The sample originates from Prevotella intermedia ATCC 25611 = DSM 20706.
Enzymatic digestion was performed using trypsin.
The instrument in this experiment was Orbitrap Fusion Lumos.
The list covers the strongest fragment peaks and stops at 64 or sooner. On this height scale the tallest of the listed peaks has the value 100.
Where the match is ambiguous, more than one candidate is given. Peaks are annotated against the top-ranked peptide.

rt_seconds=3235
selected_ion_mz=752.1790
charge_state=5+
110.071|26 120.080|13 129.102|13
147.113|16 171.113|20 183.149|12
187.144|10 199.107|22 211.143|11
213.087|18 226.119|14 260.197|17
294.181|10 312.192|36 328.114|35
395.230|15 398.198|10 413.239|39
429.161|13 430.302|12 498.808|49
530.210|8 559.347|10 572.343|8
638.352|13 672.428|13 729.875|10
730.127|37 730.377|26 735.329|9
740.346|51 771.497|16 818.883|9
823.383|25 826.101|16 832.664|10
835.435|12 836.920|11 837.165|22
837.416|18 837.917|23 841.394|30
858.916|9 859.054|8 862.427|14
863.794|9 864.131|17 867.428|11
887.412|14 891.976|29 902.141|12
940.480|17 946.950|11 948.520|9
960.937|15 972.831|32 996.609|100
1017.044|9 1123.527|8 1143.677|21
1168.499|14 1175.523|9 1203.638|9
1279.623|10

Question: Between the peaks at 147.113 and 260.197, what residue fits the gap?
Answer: The residue matching the gap of 113.084 is leucine or isoleucine (L/I), residue mass 113.084.

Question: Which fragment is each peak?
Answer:
996.61,y9
740.35,b7
498.81,y9²⁺
413.24,b4
312.19,b3
328.11,internal PDD
972.83,y25³⁺
841.39,b8
891.98,y15²⁺
110.07,immonium H
823.38,b8-H2O
199.11,b2
1143.68,y10
171.11,a2
213.09,internal PD
260.20,y2
864.13,y22³⁺ 13C
940.48,y24³⁺
147.11,y1
771.50,y7
826.10,y21³⁺
395.23,b4-H2O
226.12,internal PQ
1168.50,b11
129.10,y1-H2O
120.08,immonium F
429.16,internal TPDD
672.43,y6
638.35,internal PQVIEA
902.14,y23³⁺
183.15,internal PI-CO
430.30,y4
835.44,y14²⁺
211.14,internal PI
559.35,y5
294.18,b3-H2O
863.79,y22³⁺
1017.04,y17²⁺
948.52,y16²⁺
572.34,y10²⁺

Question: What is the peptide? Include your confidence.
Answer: TPITPDDTPDDIADKEHILEMEHFPQVIEAVLK
Estimated confidence: 0.99

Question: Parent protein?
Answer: Phosphoribosylglycinamide formyltransferase (purN, A0A246EX91), residues 155 to 187.

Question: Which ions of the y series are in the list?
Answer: y1, y2, y4, y5, y6, y7, y9, y10, y14, y15, y16, y17, y21, y22, y23, y24 and y25.

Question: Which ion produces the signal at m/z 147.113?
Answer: Assignment for m/z 147.113: y1, i.e. the last residue (K), charge 1+.

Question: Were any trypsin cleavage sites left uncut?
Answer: missed=1; after K15.